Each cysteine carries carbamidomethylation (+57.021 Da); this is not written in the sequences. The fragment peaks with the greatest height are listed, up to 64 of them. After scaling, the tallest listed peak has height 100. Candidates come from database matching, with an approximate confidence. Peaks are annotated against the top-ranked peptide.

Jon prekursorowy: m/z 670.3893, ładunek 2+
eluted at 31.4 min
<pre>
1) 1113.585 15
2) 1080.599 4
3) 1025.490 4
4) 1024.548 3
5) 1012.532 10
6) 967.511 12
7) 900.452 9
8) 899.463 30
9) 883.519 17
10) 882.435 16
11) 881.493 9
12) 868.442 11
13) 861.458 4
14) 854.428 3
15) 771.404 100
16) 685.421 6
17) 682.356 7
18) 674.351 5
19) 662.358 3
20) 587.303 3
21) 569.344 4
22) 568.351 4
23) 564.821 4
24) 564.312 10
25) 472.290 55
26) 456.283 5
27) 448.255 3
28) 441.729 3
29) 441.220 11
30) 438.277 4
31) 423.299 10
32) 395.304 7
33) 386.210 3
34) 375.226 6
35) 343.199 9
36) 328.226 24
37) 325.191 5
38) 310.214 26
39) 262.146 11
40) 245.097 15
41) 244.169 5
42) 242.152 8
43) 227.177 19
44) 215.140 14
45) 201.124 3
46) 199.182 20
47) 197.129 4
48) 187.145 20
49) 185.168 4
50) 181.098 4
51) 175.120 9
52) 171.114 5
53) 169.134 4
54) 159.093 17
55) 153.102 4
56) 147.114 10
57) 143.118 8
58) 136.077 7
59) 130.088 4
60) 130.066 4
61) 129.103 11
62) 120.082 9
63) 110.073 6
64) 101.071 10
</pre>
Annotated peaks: 175.120 -> y1; 262.146 -> y2; 472.290 -> y4; 674.351 -> y6; 771.404 -> y7; 386.210 -> y7++; 899.463 -> y8; 1012.532 -> y9; 1113.585 -> y10; 227.177 -> b2; 328.226 -> b3; 882.435 -> y8-NH3; 441.729 -> y8-NH3++; 310.214 -> b3-H2O; 423.299 -> b4-H2O; 199.182 -> a2; 187.145 -> int LT-CO; 197.129 -> int LT-H2O; 201.124 -> int IS; 215.140 -> int LT; 242.152 -> int IQ; 325.191 -> int TIQ-H2O; 343.199 -> int TIQ; 456.283 -> int LTIQ; 101.071 -> Q immonium
Candidate: LLTIQPSDPISR
Probability: 99%
Modified residues: none; Theoretical neutral mass: 1338.7507 Da; Error: +9.9 ppm; Share of listed intensity explained: 62%; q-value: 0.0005; From protein: Cadherin-16 (CDH16, O75309); Location: 583-594; Cleavage: one end was not made by the enzyme

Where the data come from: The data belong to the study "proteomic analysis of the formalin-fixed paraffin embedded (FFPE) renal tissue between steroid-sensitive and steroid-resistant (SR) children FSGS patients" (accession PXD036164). Sample origin: Homo sapiens. Recorded for this sample: material: kidney biopsy, formalin-fixed paraffin-embedded; clinical group: focal segmental glomerulosclerosis (children). The protease used was trypsin. The spectra come from Q Exactive HF, and fragmentation was by HCD.